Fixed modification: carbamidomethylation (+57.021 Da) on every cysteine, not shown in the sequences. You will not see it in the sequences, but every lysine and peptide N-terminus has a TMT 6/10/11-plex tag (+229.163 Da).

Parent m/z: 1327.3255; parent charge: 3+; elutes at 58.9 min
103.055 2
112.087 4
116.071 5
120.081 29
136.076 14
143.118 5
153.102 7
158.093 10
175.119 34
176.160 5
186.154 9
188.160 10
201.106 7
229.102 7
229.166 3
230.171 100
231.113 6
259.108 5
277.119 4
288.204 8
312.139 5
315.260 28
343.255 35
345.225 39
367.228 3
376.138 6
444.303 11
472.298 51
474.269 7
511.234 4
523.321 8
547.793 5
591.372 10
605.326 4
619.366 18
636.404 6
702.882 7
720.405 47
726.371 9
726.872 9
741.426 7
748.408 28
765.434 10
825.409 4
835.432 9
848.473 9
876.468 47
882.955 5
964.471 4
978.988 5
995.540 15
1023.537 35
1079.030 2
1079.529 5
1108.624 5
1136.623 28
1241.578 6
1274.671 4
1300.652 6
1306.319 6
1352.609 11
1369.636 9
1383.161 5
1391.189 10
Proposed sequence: IEFEQFLPM[+15.9949]MQAISNNKDQGGYEDFVEGLR
Reliability: 65%
Lower-ranked matches: IEFEQFLPMM[+15.9949]QAISNNKDQGGYEDFVEGLR [35%]
Source protein: Myosin light chain 1/3, skeletal muscle isoform (Myl1, P05977) | Location: 102-131 | Observed mass: 3978.955 Da
Identified fragments, taking the likeliest candidate: 230.171 (whole tag) | 472.298 (b2) | 720.405 (y6) | 876.468 (b5) | 345.225 (y3) | 343.255 (b1) | 1023.537 (b6) | 175.119 (y1) | 120.081 (imm F) | 1136.623 (b7) | 748.408 (b4) | 315.260 (a1) | 619.366 (b3) | 995.540 (a6) | 136.076 (imm Y) | 444.303 (a2) | 1352.609 (y12-NH3) | 591.372 (a3) | 158.093 (y1-NH3) | 1369.636 (y12) | 848.473 (a5) | 835.432 (y7) | 288.204 (y2) | 474.269 (y4) | 376.138 (PM[+15.9949]M internal) | 1241.578 (y11) | 259.108 (EF-H2O internal) | 1108.624 (a7) | 1079.529 (y17++ 13C) | 964.471 (y8) | 112.087 (imm R-NH3) | 277.119 (EF internal) | 1079.030 (y17++)

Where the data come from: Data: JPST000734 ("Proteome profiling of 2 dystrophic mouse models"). In terms of species, the sample is from Mus musculus. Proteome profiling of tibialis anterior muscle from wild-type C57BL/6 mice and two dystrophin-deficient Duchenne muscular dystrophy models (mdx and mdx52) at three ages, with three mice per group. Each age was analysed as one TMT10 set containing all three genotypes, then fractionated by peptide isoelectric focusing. Digested with trypsin. Recorded with HCD fragmentation (instrument: Q Exactive).